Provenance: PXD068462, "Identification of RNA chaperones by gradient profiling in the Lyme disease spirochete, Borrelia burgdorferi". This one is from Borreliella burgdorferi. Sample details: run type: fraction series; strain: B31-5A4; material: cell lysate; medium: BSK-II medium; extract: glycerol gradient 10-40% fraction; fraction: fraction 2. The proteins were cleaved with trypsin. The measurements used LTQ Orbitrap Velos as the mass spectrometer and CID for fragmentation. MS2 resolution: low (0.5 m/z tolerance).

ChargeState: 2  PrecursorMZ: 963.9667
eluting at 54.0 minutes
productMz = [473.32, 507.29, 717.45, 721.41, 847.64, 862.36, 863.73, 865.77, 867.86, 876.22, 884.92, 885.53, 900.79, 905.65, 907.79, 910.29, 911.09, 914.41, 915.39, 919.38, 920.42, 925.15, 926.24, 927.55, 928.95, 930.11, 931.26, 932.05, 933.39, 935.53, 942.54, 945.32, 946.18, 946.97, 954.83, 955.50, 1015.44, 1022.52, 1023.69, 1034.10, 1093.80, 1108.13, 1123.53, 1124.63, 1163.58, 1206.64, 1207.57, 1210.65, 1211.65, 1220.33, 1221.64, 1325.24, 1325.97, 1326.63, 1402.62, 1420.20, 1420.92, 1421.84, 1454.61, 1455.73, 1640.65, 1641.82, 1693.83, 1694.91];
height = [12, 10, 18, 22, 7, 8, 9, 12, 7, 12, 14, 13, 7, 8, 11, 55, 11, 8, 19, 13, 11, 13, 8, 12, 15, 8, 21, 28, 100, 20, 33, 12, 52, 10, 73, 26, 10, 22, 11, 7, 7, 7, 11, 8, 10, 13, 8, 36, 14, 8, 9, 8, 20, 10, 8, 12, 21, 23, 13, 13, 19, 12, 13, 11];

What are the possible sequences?
TGKWEDSTSTLTISADSK (high)

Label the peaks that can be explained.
[(954.83, "prec-18^2+"), (1210.65, "y12"), (1022.52, "y10"), (721.41, "y7"), (935.53, "y9"), (1640.65, "y15"), (717.45, "b6"), (884.92, "y16^2+"), (1211.65, "y12 iso1"), (1693.83, "b16"), (1206.64, "b11"), (1455.73, "y14 iso1"), (1454.61, "y14"), (1641.82, "y15 iso1"), (473.32, "b4"), (1694.91, "b16 iso1"), (1123.53, "y11"), (1023.69, "y10 iso1"), (507.29, "y5"), (1124.63, "y11 iso1"), (1402.62, "b13-18"), (1207.57, "b11 iso1"), (847.64, "b16^2+")]

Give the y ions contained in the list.
y5, y7, y9, y10, y11, y12, y14, y15 and y16.

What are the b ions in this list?
b4, b6, b11 and b16.

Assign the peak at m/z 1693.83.
m/z 1693.83 is identified as b16, representing the first 16 residues (TGKWEDSTSTLTISAD), charge 1+.